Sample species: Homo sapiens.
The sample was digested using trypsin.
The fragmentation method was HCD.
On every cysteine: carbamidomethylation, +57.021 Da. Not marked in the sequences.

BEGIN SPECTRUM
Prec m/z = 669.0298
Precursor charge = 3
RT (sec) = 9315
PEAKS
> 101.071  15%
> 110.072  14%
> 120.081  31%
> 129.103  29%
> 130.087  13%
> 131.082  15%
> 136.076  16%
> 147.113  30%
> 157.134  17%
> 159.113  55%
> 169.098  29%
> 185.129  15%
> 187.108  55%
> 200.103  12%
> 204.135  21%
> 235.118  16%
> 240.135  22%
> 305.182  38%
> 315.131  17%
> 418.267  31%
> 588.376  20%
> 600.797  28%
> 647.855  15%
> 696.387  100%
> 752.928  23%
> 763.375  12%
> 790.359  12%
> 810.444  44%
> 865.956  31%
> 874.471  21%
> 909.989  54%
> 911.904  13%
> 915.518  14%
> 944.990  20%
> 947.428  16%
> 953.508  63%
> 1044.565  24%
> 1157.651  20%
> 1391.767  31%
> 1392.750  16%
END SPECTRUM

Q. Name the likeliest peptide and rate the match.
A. VSAQDLPHIENGGVAVLTGK
Est. probability: 0.99
Other candidates: none in contention

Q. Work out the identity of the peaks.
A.
101.07 → imm(Q)
110.07 → imm(H)
129.10 → y1-18
130.09 → y1-17
147.11 → y1
159.11 → a2
169.10 → b2-18
187.11 → b2
200.10 → int. AQ
204.14 → y2
235.12 → int. PH
240.14 → b3-18
305.18 → y3
315.13 → int. AQD
418.27 → y4
588.38 → y6
647.86 → y13^2
696.39 → y14^2
752.93 → y15^2
810.44 → y16^2
865.96 → y17-17^2
874.47 → y17^2
909.99 → y18^2
915.52 → y10
944.99 → y19-17^2
953.51 → y19^2
1044.57 → y11
1157.65 → y12
1391.77 → y14